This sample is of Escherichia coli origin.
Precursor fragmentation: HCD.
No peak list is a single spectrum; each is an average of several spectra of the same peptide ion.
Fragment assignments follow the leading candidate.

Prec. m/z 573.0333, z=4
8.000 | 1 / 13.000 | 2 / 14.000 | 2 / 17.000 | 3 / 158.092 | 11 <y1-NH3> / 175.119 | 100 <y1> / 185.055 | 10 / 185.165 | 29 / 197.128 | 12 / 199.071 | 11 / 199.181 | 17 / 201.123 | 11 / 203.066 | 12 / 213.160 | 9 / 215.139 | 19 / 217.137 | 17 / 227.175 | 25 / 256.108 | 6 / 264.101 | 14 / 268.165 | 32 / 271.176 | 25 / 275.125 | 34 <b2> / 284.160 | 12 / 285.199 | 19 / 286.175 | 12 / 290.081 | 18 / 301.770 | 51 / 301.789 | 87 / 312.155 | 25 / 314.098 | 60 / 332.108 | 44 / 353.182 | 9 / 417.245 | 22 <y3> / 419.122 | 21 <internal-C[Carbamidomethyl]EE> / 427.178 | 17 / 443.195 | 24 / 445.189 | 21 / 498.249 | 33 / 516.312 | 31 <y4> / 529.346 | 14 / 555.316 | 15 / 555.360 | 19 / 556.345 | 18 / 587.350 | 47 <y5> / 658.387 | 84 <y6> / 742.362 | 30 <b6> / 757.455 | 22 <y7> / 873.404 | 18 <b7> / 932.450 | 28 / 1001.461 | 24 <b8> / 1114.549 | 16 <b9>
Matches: {"HHPQEIMQIC[Carbamidomethyl]EEVAAVIER": "99%"}
Modified residues: carbamidomethylation on C10
Calculated monoisotopic mass: 2288.1042 Da
Share of listed intensity explained: 37%
Bond coverage: 11 of 18
Protein match: 2-dehydropantoate 2-reductase (panE, P0A9J4)
Position in protein: 199-217
Residues the ladder does not order: P3-I6, C10-E12, I17-E18